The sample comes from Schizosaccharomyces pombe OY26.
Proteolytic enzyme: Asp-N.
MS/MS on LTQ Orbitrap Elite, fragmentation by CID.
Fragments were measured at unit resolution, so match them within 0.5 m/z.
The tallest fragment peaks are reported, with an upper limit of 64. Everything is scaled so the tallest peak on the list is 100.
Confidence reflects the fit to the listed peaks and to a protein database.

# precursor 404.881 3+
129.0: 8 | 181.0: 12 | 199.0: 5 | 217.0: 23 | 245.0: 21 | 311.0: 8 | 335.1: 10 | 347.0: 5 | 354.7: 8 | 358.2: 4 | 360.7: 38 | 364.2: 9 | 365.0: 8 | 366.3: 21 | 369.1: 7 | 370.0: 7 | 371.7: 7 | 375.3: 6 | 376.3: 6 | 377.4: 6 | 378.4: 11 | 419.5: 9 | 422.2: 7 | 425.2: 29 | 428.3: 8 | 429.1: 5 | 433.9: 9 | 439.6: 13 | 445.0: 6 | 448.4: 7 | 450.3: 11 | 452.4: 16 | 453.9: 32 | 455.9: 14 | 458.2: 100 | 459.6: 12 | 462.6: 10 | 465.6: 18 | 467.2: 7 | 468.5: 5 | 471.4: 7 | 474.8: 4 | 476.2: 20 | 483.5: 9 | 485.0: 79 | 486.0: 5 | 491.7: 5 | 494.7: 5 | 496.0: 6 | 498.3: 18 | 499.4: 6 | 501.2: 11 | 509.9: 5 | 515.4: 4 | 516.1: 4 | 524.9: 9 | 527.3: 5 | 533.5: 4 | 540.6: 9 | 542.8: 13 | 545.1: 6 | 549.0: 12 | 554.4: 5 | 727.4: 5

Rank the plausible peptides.
DELKTKYGMK
Conf.: 0.99

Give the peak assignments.
y3 at 335.1, y4 at 498.3, y6 at 727.4, y6^2 at 364.2, y7^2 at 428.3, y8^2 at 485.0, b2 at 245.0, b7^2 at 439.6, y9-H2O^3 at 360.7, b9-H2O^2 at 524.9, a2 at 217.0, a4 at 458.2, y4 isotope at 499.4

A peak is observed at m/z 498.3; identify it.
The signal at m/z 498.3 corresponds to y4, namely the last 4 residues (YGMK), charge 1+.

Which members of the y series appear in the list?
y3, y4, y6, y7 and y8.